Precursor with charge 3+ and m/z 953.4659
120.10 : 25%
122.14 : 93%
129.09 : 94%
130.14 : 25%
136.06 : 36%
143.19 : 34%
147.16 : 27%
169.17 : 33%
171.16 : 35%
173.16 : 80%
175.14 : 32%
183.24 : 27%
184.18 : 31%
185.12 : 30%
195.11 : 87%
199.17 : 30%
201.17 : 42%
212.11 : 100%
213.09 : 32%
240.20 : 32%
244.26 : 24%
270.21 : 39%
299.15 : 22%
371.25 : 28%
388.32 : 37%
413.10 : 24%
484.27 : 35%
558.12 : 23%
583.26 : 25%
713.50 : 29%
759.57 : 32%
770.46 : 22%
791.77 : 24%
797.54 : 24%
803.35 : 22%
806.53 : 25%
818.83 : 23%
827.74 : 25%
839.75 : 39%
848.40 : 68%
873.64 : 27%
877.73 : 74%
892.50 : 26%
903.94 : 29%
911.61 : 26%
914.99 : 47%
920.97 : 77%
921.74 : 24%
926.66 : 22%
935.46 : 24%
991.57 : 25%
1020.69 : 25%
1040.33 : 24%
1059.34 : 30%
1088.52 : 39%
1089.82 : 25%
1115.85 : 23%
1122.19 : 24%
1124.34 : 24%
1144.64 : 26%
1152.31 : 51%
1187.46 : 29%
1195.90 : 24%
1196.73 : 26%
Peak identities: none made
Putative peptide: unidentified

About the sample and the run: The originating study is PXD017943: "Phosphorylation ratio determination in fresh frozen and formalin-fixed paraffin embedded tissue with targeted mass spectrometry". The sample analysed here came from Homo sapiens. The sample: material: formalin-fixed paraffin-embedded brain tissue; clinical group: normal brain. The data come from Orbitrap Fusion Lumos. Expect fragment mass errors of up to 0.5 m/z.